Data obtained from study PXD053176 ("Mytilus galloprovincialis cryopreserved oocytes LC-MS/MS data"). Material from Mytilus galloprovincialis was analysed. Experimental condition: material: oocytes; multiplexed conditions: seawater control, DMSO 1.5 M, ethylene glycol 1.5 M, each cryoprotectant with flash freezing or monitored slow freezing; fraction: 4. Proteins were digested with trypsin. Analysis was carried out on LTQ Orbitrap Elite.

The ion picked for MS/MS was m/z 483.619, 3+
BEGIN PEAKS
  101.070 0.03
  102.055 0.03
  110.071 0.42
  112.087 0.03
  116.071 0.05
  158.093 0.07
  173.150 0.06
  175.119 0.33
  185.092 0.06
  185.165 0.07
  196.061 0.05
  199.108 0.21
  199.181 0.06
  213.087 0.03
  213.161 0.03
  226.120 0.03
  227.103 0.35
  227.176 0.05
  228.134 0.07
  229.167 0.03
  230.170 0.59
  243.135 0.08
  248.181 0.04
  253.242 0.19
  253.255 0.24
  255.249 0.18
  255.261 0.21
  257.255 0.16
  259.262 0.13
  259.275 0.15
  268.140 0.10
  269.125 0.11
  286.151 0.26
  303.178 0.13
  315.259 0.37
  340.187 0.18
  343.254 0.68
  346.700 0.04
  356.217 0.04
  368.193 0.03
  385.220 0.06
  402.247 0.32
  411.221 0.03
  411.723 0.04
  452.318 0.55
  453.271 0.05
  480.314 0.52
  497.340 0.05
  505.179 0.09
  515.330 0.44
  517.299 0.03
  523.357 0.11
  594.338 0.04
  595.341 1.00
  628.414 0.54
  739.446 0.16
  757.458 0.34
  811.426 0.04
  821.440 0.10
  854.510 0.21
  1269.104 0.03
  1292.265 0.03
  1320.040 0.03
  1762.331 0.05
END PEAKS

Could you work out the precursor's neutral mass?
The value is 1447.835 Da, the product of (m/z − 1.00728) and 3.

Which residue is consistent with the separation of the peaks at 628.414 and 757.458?
The separation is 129.044, consistent with glutamate (E) at residue mass 129.043.

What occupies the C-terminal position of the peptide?
Arginine, symbol R.

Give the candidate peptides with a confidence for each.
1. (+229.16)-LHDPELLVQR (0.99)

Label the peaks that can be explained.
- 101.07: imm(Q)
- 102.06: imm(E)
- 110.07: imm(H)
- 112.09: imm(R-NH3)
- 158.09: y_1-NH3
- 175.12: y_1
- 185.09: internal DP-CO
- 185.17: internal LV-CO
- 199.11: internal PE-CO
- 199.18: internal LL-CO
- 213.09: internal DP
- 213.16: internal LV
- 227.10: internal PE
- 227.18: internal LL
- 228.13: internal VQ
- 230.17: whole tag
- 243.14: internal EL
- 286.15: y_2-NH3
- 303.18: y_2
- 315.26: a_1
- 340.19: internal PEL
- 343.25: b_1
- 346.70: b_4++
- 356.22: internal ELL
- 385.22: y_3-NH3
- 402.25: y_3
- 411.22: b_5++
- 452.32: a_2
- 453.27: internal PELL
- 480.31: b_2
- 515.33: y_4
- 595.34: b_3
- 628.41: y_5
- 739.45: y_6-H2O
- 757.46: y_6
- 821.44: b_5
- 854.51: y_7

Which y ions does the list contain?
y1, y2, y3, y4, y5, y6 and y7.

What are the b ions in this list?
b1, b2, b3, b4 and b5.